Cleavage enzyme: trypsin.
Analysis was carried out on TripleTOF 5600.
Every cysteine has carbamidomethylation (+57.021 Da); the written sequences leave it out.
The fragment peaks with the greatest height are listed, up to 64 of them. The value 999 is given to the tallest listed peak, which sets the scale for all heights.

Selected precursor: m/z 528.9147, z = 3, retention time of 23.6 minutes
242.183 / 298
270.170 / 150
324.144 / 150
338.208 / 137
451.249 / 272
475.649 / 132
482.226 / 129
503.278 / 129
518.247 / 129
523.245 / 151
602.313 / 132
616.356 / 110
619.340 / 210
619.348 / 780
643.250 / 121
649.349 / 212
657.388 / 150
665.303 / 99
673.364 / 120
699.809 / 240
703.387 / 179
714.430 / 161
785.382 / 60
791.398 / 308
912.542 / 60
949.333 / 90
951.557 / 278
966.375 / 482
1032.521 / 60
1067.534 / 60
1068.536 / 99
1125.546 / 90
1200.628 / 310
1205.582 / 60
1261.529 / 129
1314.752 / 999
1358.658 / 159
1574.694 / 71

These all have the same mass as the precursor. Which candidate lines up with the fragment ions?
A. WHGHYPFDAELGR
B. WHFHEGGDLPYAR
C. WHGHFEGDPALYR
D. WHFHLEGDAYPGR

Candidate C. Matched b and y ions by option: 3 for A, 5 for B, 8 for C and 2 for D.

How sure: secure
Explained peaks: 451.249 = y3 | 619.348 = y5 | 791.398 = y7 | 1067.534 = y9 | 699.809 = y12^2 | 324.144 = b2 | 665.303 = b5 | 966.375 = b8 | 602.313 = y5-NH3 | 523.245 = prec-NH3^3